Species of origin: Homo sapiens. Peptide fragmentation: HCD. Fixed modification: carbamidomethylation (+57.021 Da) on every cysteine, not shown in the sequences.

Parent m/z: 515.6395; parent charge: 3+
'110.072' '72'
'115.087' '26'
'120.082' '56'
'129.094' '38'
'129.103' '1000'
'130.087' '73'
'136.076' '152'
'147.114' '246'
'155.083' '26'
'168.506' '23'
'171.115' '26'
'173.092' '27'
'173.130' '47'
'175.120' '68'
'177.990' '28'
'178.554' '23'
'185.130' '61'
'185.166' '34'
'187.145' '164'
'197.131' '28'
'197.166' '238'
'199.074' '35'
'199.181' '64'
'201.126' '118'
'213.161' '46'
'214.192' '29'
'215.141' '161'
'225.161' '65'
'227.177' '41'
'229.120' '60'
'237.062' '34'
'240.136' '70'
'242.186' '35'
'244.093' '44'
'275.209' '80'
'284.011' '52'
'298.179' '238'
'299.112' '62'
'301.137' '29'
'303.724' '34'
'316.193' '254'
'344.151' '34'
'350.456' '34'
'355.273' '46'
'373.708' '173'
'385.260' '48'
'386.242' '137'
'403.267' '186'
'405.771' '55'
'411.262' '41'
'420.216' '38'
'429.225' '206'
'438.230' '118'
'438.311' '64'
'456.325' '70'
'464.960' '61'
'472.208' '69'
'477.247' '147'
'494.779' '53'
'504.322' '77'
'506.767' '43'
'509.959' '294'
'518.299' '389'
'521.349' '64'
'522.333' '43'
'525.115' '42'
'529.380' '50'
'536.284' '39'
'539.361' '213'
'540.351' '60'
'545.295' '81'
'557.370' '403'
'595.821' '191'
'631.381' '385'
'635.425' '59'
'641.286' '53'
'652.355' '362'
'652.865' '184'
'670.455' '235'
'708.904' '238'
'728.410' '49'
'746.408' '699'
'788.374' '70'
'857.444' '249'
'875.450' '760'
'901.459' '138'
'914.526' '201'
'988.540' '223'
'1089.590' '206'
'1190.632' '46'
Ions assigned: 147.114 y1+ +K | 275.209 y2+ +K | 403.267 y3+ +Q | 518.299 y4+ +D | 631.381 y5+ +L | 316.193 y5++ | 746.408 y6+ +D | 373.708 y6++ | 875.450 y7+ +E | 438.230 y7++ | 988.540 y8+ +I | 494.779 y8++ | 1089.590 y9+ +T | 545.295 y9++ | 1190.632 y10+ +T | 595.821 y10++ | 652.355 y11++ +L | 708.904 y12++ +I | 242.186 b2+ +KI | 355.273 b3+ +L | 456.325 b4+ +T | 557.370 b5+ +T | 670.455 b6+ +I | 914.526 b8+ +ED | 129.103 y1-H2O+ | 130.087 y1-NH3+ | 385.260 y3-H2O+ | 386.242 y3-NH3+ | 857.444 y7-H2O+ | 429.225 y7-H2O++ | 536.284 y9-H2O++ | 225.161 b2-NH3+ | 438.311 b4-H2O+ | 539.361 b5-H2O+ | 214.192 a2+ | 509.959 precursor-NH3+++ | 187.145 internal LT-CO | 197.131 internal LT-H2O | 199.181 internal IL-CO | 201.126 internal DL-CO | 215.141 internal LT | 227.177 internal IL | 229.120 internal DL | 244.093 internal DQ | 472.208 internal DLDQ
Possible sequences:
1) KILTTIEDLDQKK | very strong
PTMs: none | Molecular formula: C68H121N17O23 | Source protein: Structural maintenance of chromosomes protein 2 (SMC2, O95347) | Location: 1014-1026 | Protein's organism: Homo sapiens | Stretches of unproven order: none